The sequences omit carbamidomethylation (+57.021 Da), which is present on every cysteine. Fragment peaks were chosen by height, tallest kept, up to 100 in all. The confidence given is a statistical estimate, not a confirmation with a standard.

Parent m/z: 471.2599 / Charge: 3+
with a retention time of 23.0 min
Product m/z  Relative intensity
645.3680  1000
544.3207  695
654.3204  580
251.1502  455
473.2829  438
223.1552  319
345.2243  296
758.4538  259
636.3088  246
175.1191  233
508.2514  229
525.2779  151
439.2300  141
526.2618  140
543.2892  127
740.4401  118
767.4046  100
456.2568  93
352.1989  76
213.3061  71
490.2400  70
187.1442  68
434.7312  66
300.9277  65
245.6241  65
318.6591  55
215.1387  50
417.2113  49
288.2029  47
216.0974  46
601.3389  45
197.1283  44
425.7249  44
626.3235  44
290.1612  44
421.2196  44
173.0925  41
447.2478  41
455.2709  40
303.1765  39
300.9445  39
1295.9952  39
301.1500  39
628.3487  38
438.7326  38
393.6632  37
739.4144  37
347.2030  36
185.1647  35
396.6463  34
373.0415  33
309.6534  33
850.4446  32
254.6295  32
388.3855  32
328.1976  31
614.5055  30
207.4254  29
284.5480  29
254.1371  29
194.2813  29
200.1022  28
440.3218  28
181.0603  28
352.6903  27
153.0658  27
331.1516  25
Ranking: {"HITSSQLTAQGLR": "almost certain, 99%"}
Chemical formula: C59H102N20O20; Calculated monoisotopic mass: 1410.7579 Da; Matched intensity: 83%; Bonds covered: 11 of 12; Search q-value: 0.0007; Precursor neutral mass: 1410.758 Da; Stretches of unproven order: H1-I2
Interpreted peaks: 645.3680 is y6, 544.3207 is y5, 654.3204 is b6, 251.1502 is b2, 473.2829 is y4, 223.1552 is a2, 345.2243 is y3, 758.4538 is y7, 636.3088 is b6-H2O, 175.1191 is y1, 508.2514 is b5-H2O, 525.2779 is b10-H2O++, 439.2300 is b4, 526.2618 is b5, 740.4401 is y7-H2O, 767.4046 is b7, 456.2568 is y4-NH3, 352.1989 is b3, 187.1442 is internal-IT-CO, 434.7312 is b8++, 318.6591 is b6-H2O++, 215.1387 is internal-IT, 288.2029 is y2, 216.0974 is internal-SQ, 197.1283 is internal-IT-H2O, 425.7249 is b8-H2O++, 626.3235 is a6, 421.2196 is b4-H2O, 173.0925 is internal-TA, 455.2709 is y4-H2O, 301.1500 is internal-TAQ, 739.4144 is a7, 850.4446 is b8-H2O, 254.6295 is b5-H2O++, 328.1976 is y3-NH3, 200.1022 is internal-AQ

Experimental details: Experimental condition: organism: Botrytis cinerea; strain: B05.10; material: mycelium; genotype: wild type; medium: YEPD; extract: anti-lactyllysine enriched tryptic peptides. Cleaved with trypsin. Spectra were recorded on Q Exactive HF using HCD fragmentation.